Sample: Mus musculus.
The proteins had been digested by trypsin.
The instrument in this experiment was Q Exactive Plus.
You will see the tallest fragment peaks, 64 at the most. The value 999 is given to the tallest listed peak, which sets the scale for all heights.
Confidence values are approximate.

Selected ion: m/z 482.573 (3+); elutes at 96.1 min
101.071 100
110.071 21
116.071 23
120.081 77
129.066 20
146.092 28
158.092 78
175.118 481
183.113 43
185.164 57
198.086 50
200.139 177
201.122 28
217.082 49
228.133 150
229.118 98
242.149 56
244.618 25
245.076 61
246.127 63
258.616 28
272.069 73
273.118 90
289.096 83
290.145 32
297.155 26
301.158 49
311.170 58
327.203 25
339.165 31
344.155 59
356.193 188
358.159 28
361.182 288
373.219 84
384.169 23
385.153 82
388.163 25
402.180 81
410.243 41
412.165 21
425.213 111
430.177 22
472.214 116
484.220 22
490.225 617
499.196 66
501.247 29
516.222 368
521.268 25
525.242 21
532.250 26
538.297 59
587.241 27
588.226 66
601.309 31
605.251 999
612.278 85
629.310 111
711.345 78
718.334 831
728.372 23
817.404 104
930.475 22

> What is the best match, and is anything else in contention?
{"NLQC(cam)LVIDEADR": "99%"}

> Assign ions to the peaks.
605.251 y5
718.334 y6
490.225 y4
175.118 y1
516.222 b4
361.182 y3
356.193 b3
200.139 a2
228.133 b2
472.214 y4-H2O
629.310 b5
817.404 y7
101.071 imm. Q
229.118 internal ID
273.118 y2-NH3
612.278 b5-NH3
289.096 internal QC(cam)
402.180 internal LQC(cam)
158.092 y1-NH3
711.345 b6-NH3
588.226 y5-NH3
499.196 b4-NH3
245.076 internal DE
344.155 y3-NH3
242.149 internal LQ
217.082 internal DE-CO
290.145 y2
601.309 a5
339.165 b3-NH3
501.247 internal QC(cam)LV
201.122 internal ID-CO
358.159 internal IDE
587.241 y5-H2O
728.372 b6

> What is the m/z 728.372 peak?
Assignment for m/z 728.372: b6, i.e. the first 6 residues (NLQCLV), charge 1+.